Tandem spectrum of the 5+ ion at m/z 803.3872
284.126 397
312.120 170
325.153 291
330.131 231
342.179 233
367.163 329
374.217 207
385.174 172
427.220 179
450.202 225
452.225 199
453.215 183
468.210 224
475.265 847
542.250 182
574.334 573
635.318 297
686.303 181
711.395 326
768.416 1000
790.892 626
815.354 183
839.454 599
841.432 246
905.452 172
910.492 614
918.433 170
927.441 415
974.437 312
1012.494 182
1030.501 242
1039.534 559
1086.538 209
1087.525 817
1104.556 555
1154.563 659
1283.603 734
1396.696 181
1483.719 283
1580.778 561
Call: QAAAQPH(cam)TEIPEGTTAEEAGIGDTPSLEDEAAGHVTQAR
Conf.: 0.25
Lower-ranked matches: QAAAQPHTE(cam)IPEGTTAEEAGIGDTPSLEDEAAGHVTQAR, probability 0.10; anything else, probability 0.65
The fragments leave the site open.
Observed mass: 4011.900 Da
Labelled peaks for the first candidate: 284.126 = internal PEG, 312.120 = internal AEE-18, 325.153 = b4-17, 330.131 = internal AEE, 342.179 = b4, 374.217 = y3, 385.174 = internal PEGT, 427.220 = internal PSLE, 452.225 = b5-18, 453.215 = b5-17, 475.265 = y4, 542.250 = internal PSLED, 574.334 = y5, 635.318 = internal PH(cam)TEI, 711.395 = y6, 768.416 = y7, 790.892 = y15^2, 839.454 = y8, 910.492 = y9, 918.433 = y18-18^2, 927.441 = y18^2, 974.437 = b9-17, 1012.494 = y20^2, 1039.534 = y10, 1086.538 = b10-18, 1087.525 = b10-17, 1104.556 = b10, 1154.563 = y11, 1283.603 = y12, 1396.696 = y13, 1483.719 = y14, 1580.778 = y15

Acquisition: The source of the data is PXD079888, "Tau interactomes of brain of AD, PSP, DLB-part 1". The sample was taken from Homo sapiens. Conditions of this sample: material: postmortem brain; clinical group: progressive supranuclear palsy; treatment: pull-down with T18 anti-misfolded tau antibody. The sample was digested using trypsin. How were the spectra acquired? On Q Exactive, using HCD.